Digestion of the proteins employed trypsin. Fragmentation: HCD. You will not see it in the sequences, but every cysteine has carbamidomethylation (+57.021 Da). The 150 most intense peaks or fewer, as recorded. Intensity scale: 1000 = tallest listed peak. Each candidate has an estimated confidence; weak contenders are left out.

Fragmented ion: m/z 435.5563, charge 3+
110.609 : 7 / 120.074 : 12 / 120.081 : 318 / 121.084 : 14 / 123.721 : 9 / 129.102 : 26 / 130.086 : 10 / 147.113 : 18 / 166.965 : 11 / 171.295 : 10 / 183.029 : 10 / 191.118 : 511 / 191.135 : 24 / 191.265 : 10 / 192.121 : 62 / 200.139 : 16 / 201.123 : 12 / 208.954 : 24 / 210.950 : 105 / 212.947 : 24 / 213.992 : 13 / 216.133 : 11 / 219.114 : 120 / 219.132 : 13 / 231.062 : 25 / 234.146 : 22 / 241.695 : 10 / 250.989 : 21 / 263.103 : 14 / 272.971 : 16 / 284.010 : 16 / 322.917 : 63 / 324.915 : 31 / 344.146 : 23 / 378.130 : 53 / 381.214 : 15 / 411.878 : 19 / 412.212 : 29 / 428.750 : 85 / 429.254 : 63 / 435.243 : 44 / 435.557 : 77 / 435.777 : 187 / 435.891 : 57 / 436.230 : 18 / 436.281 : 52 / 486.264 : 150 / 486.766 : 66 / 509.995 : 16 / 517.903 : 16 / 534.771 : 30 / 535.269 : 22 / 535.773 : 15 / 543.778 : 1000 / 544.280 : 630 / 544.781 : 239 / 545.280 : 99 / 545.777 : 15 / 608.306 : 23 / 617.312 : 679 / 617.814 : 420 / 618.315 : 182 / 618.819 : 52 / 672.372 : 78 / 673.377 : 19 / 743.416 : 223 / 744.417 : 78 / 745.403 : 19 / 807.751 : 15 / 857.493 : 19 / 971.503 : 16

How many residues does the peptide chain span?
Number of residues: 11.

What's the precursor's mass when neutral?
A neutral mass of 1303.647 Da follows from (m/z − 1.00728) × 3.

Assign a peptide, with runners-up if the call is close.
  AFDDIAKYFSK, probability 0.99

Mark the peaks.
120.081 = imm(F) | 121.084 = imm(F) 13C | 129.102 = y1-H2O | 130.086 = y1-NH3 | 147.113 = y1 | 191.118 = a2 | 192.121 = a2 13C | 200.139 = int(AK) | 216.133 = y2-H2O | 219.114 = b2 | 231.062 = int(DD) | 234.146 = y2 | 263.103 = int(FD) | 344.146 = int(DDI) | 378.130 = int(FDD) | 381.214 = y3 | 411.878 = y10(3+) | 428.750 = y7(2+) | 429.254 = y7(2+) 13C | 435.557 = precursor(3+) | 435.891 = precursor(3+) 13C | 486.264 = y8(2+) | 486.766 = y8(2+) 13C | 534.771 = y9-H2O(2+) | 535.269 = y9-H2O(2+) 13C | 535.773 = y9-H2O(2+) 13C2 | 543.778 = y9(2+) | 544.280 = y9(2+) 13C | 544.781 = y9(2+) 13C2 | 545.280 = y9(2+) 13C3 | 608.306 = y10-H2O(2+) | 617.312 = y10(2+) | 617.814 = y10(2+) 13C | 618.315 = y10(2+) 13C2 | 618.819 = y10(2+) 13C3 | 672.372 = y5 | 673.377 = y5 13C | 743.416 = y6 | 744.417 = y6 13C